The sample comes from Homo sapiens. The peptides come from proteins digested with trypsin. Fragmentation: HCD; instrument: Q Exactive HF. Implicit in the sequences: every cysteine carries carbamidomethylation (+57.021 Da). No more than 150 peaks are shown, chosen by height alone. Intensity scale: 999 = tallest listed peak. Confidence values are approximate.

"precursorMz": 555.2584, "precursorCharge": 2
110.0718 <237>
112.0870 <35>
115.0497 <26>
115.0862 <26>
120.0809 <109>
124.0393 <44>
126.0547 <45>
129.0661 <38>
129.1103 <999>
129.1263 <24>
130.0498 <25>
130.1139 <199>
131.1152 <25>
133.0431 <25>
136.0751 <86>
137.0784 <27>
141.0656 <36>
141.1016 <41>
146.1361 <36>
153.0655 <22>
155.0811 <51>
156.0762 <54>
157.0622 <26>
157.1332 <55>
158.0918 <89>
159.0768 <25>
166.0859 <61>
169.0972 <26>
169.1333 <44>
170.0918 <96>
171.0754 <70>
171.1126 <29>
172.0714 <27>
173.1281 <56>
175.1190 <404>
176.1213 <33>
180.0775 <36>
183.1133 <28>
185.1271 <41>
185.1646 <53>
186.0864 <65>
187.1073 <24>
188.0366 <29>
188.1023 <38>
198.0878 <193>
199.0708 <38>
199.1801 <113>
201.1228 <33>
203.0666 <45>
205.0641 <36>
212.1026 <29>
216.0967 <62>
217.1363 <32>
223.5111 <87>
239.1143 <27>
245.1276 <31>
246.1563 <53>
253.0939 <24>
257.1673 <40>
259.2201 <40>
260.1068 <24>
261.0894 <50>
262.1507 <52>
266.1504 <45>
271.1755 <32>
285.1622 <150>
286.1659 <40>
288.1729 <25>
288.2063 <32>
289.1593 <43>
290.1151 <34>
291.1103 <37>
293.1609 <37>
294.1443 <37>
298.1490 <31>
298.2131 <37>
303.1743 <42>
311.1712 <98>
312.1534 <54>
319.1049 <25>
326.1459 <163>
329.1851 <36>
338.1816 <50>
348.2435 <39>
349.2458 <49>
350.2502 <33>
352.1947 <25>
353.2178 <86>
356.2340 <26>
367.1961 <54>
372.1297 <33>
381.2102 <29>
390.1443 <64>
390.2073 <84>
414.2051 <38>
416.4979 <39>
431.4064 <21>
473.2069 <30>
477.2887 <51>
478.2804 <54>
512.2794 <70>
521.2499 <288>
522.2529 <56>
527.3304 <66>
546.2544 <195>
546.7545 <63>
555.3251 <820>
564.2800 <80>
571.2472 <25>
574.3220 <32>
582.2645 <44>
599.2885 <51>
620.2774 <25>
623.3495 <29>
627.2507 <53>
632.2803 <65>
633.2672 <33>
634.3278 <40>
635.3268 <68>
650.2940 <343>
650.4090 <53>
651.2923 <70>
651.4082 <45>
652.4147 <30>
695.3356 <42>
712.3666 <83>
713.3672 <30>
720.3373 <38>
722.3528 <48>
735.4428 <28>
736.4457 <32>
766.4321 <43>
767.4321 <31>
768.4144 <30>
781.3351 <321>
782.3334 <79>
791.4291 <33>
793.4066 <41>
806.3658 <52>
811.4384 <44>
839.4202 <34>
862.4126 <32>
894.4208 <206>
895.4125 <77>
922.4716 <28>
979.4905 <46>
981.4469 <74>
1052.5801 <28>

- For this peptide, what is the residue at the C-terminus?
  R, arginine.

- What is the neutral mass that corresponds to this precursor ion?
  The calculation (m/z − 1.00728) × 2 returns 1108.502 Da.

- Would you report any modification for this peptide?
  No.

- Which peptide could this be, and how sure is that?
  * QSLMEMQSR (confidence 0.99)

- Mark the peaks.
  [(112.0870, "imm R-NH3"), (158.0918, "y(1)-NH3+"), (175.1190, "y(1)+"), (176.1213, "y(1)+ M+1"), (188.1023, "a(2)+"), (198.0878, "b(2)-H2O+"), (199.0708, "b(2)-NH3+"), (216.0967, "b(2)+"), (245.1276, "y(2)-NH3+"), (262.1507, "y(2)+"), (311.1712, "b(3)-H2O+"), (312.1534, "b(3)-NH3+"), (329.1851, "b(3)+"), (390.2073, "y(3)+"), (521.2499, "y(4)+"), (522.2529, "y(4)+ M+1"), (546.2544, "p-H2O++"), (546.7545, "p-H2O++ M+1"), (571.2472, "b(5)-H2O+"), (632.2803, "y(5)-H2O+"), (633.2672, "y(5)-NH3+"), (650.2940, "y(5)+"), (651.2923, "y(5)+ M+1"), (781.3351, "y(6)+"), (782.3334, "y(6)+ M+1"), (894.4208, "y(7)+"), (981.4469, "y(8)+")]

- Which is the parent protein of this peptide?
  Optineurin (OPTN, Q96CV9), residues 512 to 520.